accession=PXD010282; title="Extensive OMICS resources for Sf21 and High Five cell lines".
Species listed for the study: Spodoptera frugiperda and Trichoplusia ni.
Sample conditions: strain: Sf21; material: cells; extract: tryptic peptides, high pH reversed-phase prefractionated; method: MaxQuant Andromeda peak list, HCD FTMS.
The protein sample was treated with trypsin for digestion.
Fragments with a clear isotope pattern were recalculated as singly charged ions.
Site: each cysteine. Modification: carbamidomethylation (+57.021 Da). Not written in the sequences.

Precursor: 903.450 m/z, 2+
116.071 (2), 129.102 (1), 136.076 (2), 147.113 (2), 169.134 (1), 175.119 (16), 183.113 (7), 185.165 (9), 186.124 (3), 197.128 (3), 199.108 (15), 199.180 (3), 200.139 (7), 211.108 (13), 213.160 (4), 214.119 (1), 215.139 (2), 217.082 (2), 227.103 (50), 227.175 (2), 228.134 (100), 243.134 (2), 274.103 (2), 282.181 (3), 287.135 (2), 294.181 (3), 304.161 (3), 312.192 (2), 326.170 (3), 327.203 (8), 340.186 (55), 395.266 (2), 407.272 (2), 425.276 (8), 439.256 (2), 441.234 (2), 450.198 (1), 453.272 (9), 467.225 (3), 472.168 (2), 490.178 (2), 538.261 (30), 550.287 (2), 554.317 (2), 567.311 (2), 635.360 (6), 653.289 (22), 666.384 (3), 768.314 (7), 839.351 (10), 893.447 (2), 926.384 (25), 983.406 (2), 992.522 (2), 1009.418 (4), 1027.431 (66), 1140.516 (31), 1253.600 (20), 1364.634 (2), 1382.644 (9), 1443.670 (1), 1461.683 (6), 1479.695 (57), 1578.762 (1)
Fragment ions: 175.12 is y1; 304.16 is y2; 467.23 is y3; 538.26 is y4; 653.29 is y5; 768.31 is y6; 839.35 is y7; 926.38 is y8; 1027.43 is y9; 1140.52 is y10; 1253.60 is y11; 1382.64 is y12; 1479.70 is y13; 1578.76 is y14; 228.13 is b2; 327.20 is b3; 666.38 is b6; 287.14 is y2-NH3; 450.20 is y3-NH3; 1009.42 is y9-H2O; 1364.63 is y12-H2O; 1461.68 is y13-H2O; 211.11 is b2-NH3; 200.14 is a2; 169.13 is int(VP-CO); 186.12 is int(NV-CO); 197.13 is int(VP); 199.11 is int(PE-CO); 199.18 is int(LI-CO); 214.12 is int(NV); 215.14 is int(IT); 227.10 is int(PE); 227.18 is int(LI); 243.13 is int(EL); 274.10 is int(SAD); 326.17 is int(VPE); 340.19 is int(PEL); 439.26 is int(VPEL); 453.27 is int(PELI); 554.32 is int(PELIT); 136.08 is immonium Y
Top candidate: LNVPELITSADDAYER
P(correct): 99%
Runners-up: none
Elemental formula: C78H124N20O29
Calculated monoisotopic mass: 1804.8843 Da
Cleavages seen: 14 of 15
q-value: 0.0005
Precursor neutral mass: 1804.885 Da